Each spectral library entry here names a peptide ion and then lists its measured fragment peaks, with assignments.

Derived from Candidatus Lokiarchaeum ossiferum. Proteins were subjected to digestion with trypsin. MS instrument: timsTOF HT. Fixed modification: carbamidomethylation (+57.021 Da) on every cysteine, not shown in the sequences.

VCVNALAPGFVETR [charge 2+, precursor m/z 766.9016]
mz:256.737 int:5 | mz:331.145 int:5 | mz:359.163 int:4 | mz:359.172 int:4 b3 | mz:359.183 int:4 |
mz:374.145 int:10 | mz:381.210 int:5 | mz:405.208 int:7 y3 | mz:415.269 int:4 | mz:445.185 int:7 int(CVNA) |
mz:453.220 int:4 | mz:456.193 int:5 b4-NH3 | mz:462.166 int:4 | mz:498.274 int:4 | mz:533.747 int:5 |
mz:535.739 int:5 | mz:544.256 int:11 b5 | mz:546.249 int:4 | mz:558.267 int:8 | mz:560.266 int:4 |
mz:571.315 int:4 | mz:572.799 int:5 | mz:572.864 int:4 | mz:609.308 int:5 | mz:609.331 int:5 |
mz:614.304 int:4 | mz:614.321 int:4 | mz:615.292 int:5 | mz:624.773 int:4 | mz:628.345 int:5 y12-H2O++ |
mz:629.306 int:17 | mz:638.375 int:5 | mz:640.313 int:6 b6-NH3 | mz:657.341 int:5 b6 | mz:676.326 int:5 |
mz:687.859 int:4 | mz:701.330 int:4 | mz:711.350 int:4 b7-NH3 | mz:713.830 int:5 | mz:728.375 int:14 b7 |
mz:731.342 int:5 | mz:757.370 int:4 | mz:758.382 int:7 parent-NH3++ | mz:787.410 int:4 y7-H2O | mz:805.419 int:100 y7 |
mz:805.447 int:5 | mz:806.395 int:5 | mz:814.150 int:5 | mz:876.457 int:39 y8 | mz:876.481 int:6 |
mz:989.523 int:4 | mz:989.534 int:8 | mz:989.547 int:6 y9 | mz:990.536 int:13 | mz:1013.966 int:5 |
mz:1046.863 int:4 | mz:1060.545 int:5 | mz:1060.577 int:10 y10 | mz:1061.563 int:4 | mz:1061.598 int:8 |
mz:1120.831 int:4 | mz:1174.618 int:10 y11 | mz:1273.698 int:6 y12 | mz:1274.675 int:4
ID confidence: high

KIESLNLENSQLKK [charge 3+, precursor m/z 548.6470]
mz:312.153 int:9 | mz:313.120 int:7 | mz:359.717 int:8 | mz:415.222 int:7 y7-NH3++ | mz:423.728 int:7 |
mz:447.233 int:7 | mz:455.240 int:7 | mz:455.741 int:8 b8-NH3++ | mz:458.264 int:17 b4 | mz:460.274 int:7 |
mz:476.935 int:7 | mz:483.767 int:8 | mz:492.277 int:7 | mz:513.778 int:8 | mz:516.258 int:9 |
mz:521.276 int:8 b9++ | mz:537.303 int:12 y9++ | mz:537.630 int:19 | mz:537.973 int:10 | mz:542.647 int:28 parent-H2O+++ |
mz:542.801 int:7 | mz:542.978 int:52 parent-NH3+++ | mz:543.301 int:8 | mz:544.606 int:7 | mz:552.808 int:7 |
mz:553.330 int:17 b5-H2O | mz:564.803 int:7 b10++ | mz:571.344 int:36 b5 | mz:583.970 int:7 | mz:588.297 int:8 |
mz:595.835 int:7 | mz:603.383 int:24 y5 | mz:604.377 int:10 | mz:630.840 int:7 | mz:637.856 int:16 |
mz:643.660 int:15 | mz:644.324 int:10 | mz:660.668 int:8 | mz:668.366 int:26 b6-NH3 | mz:684.358 int:7 |
mz:685.380 int:50 b6 | mz:685.398 int:37 | mz:686.368 int:12 | mz:689.837 int:7 | mz:690.844 int:12 |
mz:692.877 int:14 y12-H2O++ | mz:699.415 int:10 y6-H2O | mz:700.395 int:10 y6-NH3 | mz:701.402 int:21 | mz:701.880 int:36 y12++ |
mz:702.384 int:42 y12++ M+1 | mz:717.426 int:100 y6 | mz:743.429 int:7 | mz:749.918 int:10 y13-NH3++ | mz:758.425 int:55 y13++ |
mz:798.457 int:13 | mz:798.478 int:30 b7 | mz:828.454 int:9 y7-H2O | mz:828.466 int:9 | mz:846.468 int:59 y7 |
mz:927.522 int:8 b8 | mz:959.539 int:9 | mz:959.562 int:18 y8 | mz:960.552 int:15
ID confidence: high